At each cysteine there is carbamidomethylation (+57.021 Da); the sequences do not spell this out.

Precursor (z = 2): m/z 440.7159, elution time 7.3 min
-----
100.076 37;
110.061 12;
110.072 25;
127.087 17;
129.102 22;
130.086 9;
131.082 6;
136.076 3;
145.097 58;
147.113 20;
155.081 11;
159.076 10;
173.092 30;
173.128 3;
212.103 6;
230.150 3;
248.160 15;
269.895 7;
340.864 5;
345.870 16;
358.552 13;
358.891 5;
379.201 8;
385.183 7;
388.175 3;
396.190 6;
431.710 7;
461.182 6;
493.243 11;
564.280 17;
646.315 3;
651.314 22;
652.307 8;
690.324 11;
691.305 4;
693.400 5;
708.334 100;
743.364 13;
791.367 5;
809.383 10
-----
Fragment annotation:
| m/z | ion |
|---|---|
| 129.102 | y1-H2O |
| 130.086 | y1-NH3 |
| 131.082 | int(TG-CO) |
| 145.097 | a2 |
| 147.113 | y1 |
| 155.081 | b2-H2O |
| 159.076 | int(TG) |
| 173.092 | b2 |
| 212.103 | b3-H2O |
| 230.150 | y2-H2O |
| 248.160 | y2 |
| 379.201 | y3 |
| 396.190 | y8-H2O^2 |
| 431.710 | prec-H2O^2 |
| 493.243 | y4 |
| 564.280 | y5 |
| 651.314 | y6 |
| 690.324 | y7-H2O |
| 691.305 | y7-NH3 |
| 708.334 | y7 |
| 791.367 | y8-H2O |
| 809.383 | y8 |
Candidate: ATGSANMTK, 99%
Modified residues: none | Monoisotopic mass: 879.4120 Da | Intensity explained: 68% | Bond coverage: 8 of 8 | Precursor neutral mass: 879.417 Da | Order taken from the database: none

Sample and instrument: Derived from Homo sapiens. How were the ions fragmented? By HCD.